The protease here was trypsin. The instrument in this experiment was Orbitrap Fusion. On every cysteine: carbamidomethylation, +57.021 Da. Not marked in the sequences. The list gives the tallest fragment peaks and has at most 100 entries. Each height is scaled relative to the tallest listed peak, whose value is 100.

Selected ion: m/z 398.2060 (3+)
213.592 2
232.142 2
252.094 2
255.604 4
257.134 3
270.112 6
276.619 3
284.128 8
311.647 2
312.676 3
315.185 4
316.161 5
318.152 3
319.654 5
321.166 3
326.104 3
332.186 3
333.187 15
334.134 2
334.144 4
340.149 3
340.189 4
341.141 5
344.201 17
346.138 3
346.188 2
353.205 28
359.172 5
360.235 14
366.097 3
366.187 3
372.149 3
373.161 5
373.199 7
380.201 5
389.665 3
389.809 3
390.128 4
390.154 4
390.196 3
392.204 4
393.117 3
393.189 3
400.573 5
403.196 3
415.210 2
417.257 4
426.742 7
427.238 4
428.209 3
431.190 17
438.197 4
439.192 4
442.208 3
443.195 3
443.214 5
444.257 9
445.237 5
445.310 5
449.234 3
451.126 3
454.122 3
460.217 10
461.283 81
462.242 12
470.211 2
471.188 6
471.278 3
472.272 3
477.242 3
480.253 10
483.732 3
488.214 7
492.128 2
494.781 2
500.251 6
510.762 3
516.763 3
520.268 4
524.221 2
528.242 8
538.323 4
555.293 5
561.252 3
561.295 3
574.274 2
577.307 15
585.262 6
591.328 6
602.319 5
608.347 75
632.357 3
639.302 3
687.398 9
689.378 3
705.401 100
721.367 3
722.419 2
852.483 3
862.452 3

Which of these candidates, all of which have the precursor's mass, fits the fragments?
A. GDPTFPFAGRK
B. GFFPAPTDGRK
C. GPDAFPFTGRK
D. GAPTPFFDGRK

C fits best.

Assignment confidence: 99%
Fragment assignments: 705.401 (y6); 461.283 (y4); 608.347 (y5); 353.205 (y6^2); 344.201 (y6-H2O^2); 431.190 (int. PDAF); 360.235 (y3); 462.242 (int. FTGR); 460.217 (a5); 687.398 (y6-H2O); 444.257 (y4-NH3); 528.242 (int. PDAFP); 426.742 (y7^2); 488.214 (b5); 270.112 (b3); 585.262 (b6); 591.328 (y5-NH3); 341.141 (b4); 392.204 (precursor-H2O^3); 510.762 (y9-H2O^2); 403.196 (int. PFTG); 852.483 (y7); 470.211 (b5-H2O); 252.094 (b3-H2O)